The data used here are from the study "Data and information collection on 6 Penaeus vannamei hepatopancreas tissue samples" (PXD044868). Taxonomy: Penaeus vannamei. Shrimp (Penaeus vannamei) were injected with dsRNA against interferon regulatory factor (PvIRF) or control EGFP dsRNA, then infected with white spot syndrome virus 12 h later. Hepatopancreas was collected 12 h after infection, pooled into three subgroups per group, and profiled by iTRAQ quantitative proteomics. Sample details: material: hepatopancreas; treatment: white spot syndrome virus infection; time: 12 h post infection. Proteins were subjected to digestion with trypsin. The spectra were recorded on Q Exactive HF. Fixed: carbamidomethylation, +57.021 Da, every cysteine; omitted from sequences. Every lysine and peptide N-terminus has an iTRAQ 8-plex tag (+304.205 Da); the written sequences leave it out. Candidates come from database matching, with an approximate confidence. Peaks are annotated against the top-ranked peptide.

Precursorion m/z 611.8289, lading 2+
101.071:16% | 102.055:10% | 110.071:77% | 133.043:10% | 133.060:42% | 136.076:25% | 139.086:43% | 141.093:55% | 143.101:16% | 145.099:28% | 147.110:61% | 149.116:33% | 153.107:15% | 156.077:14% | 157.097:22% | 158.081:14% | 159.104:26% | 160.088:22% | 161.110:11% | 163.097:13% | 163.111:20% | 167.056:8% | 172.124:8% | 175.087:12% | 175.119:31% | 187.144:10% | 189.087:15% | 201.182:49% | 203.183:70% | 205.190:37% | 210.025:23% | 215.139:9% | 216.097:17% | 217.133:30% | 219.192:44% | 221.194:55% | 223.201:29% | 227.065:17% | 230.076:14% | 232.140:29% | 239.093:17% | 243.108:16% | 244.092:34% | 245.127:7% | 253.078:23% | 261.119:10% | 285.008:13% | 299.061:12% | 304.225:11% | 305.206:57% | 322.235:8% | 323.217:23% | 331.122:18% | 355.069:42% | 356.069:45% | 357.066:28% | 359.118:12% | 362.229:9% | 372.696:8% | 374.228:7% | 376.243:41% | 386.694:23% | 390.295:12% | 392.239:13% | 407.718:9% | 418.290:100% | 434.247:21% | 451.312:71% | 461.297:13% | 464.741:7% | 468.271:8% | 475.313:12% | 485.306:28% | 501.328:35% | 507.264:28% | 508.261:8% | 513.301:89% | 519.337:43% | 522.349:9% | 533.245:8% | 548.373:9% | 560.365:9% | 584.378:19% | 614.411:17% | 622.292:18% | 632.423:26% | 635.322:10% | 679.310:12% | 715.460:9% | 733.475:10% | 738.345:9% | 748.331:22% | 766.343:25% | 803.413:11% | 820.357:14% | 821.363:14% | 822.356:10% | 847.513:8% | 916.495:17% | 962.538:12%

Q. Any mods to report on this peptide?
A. No modification to report.

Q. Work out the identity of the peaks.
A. y1 +N 133.060 | y2 +Q 261.119 | b1 +I 418.290 | b2 +T 519.337 | b3 +I 632.423 | b4 +T 733.475 | b5 +N 847.513 | b6 +D 962.538 | y2-H2O 243.108 | y2-NH3 244.092 | y3-NH3 359.118 | b2-H2O 501.328 | b3-H2O 614.411 | b4-H2O 715.460 | a1 390.295 | imm(Q) 101.071

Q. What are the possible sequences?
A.
1) ITITNDQN (confidence 0.99)